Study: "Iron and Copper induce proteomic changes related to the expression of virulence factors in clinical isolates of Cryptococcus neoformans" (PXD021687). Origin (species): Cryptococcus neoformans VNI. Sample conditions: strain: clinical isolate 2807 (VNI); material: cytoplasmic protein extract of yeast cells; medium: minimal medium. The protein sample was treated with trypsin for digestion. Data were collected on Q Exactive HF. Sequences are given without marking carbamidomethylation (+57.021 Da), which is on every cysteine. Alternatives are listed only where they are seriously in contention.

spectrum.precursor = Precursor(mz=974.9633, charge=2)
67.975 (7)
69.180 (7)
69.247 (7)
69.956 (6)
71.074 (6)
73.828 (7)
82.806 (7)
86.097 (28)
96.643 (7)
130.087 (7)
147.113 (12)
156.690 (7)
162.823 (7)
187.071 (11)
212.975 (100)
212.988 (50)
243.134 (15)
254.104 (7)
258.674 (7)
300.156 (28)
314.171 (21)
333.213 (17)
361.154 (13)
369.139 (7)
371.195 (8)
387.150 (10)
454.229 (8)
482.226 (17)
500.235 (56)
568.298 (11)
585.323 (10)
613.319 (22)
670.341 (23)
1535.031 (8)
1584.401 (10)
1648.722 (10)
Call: GEIEAIGLGCDVSDEASVK
Est. probability: 0.90
Molecular formula: C80H133N21O33S
Calculated monoisotopic mass: 1947.9095 Da
Matched intensity: 44%
Backbone bonds with an ion: 7 of 18
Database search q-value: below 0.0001
Protein: D-arabinitol 2-dehydrogenase (CNAG_02925, J9VH84)
Location: 156-174
Species: Cryptococcus neoformans
Measured neutral mass: 1947.912 Da
Order not shown by the fragments: G1-E2, E4-A5, L8-A16, S17-V18
Labelled peaks:
67.975 (7) = unknown
69.180 (7) = unknown
69.247 (7) = unknown
69.956 (6) = unknown
71.074 (6) = unknown
73.828 (7) = unknown
82.806 (7) = unknown
86.097 (28) = imm(L/I)
96.643 (7) = unknown
130.087 (7) = y1-NH3
147.113 (12) = y1
156.690 (7) = unknown
162.823 (7) = unknown
187.071 (11) = b2
212.975 (100) = unknown
212.988 (50) = unknown
243.134 (15) = unknown
254.104 (7) = unknown
258.674 (7) = unknown
300.156 (28) = b3
314.171 (21) = int(IEA)
333.213 (17) = y3
361.154 (13) = unknown
369.139 (7) = unknown
371.195 (8) = int(EAIG)
387.150 (10) = unknown
454.229 (8) = unknown
482.226 (17) = b5-H2O
500.235 (56) = b5
568.298 (11) = unknown
585.323 (10) = a6
613.319 (22) = b6
670.341 (23) = b7
1535.031 (8) = unknown
1584.401 (10) = unknown
1648.722 (10) = unknown